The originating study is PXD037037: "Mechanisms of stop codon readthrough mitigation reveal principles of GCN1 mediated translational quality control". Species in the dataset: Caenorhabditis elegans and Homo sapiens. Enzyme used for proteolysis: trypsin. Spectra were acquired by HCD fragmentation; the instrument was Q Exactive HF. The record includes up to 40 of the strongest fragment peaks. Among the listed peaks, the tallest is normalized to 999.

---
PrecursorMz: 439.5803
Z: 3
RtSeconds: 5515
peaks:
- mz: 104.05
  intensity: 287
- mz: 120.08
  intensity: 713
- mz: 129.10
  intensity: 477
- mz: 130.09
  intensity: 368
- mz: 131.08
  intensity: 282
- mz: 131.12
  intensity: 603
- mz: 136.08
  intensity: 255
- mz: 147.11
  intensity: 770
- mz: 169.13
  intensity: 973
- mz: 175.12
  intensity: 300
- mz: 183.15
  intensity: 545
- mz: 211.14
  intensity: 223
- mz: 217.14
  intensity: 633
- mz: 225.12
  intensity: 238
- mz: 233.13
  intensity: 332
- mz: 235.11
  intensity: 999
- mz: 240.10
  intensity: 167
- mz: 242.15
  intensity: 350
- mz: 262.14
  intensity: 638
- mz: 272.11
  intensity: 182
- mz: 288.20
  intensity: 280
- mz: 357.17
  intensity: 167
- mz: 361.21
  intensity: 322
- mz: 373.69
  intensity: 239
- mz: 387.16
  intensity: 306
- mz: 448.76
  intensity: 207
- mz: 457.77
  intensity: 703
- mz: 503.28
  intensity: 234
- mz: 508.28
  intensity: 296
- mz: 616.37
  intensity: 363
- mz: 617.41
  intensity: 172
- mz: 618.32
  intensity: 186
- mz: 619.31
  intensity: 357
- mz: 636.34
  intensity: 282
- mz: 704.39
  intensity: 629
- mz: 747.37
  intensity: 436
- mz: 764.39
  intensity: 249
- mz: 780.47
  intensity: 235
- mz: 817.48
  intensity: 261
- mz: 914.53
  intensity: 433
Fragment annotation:
175.12 y1 +R
288.20 y2 +L
704.39 y5 +TK(cm)E
817.48 y6 +L
914.53 y7 +P
457.77 y7^2
448.76 y7-H2O^2
217.14 a2
104.05 immonium M
Top hit: IMSAPLTK(cm)ELR (0.70)
Precursor neutral mass: 1315.719 Da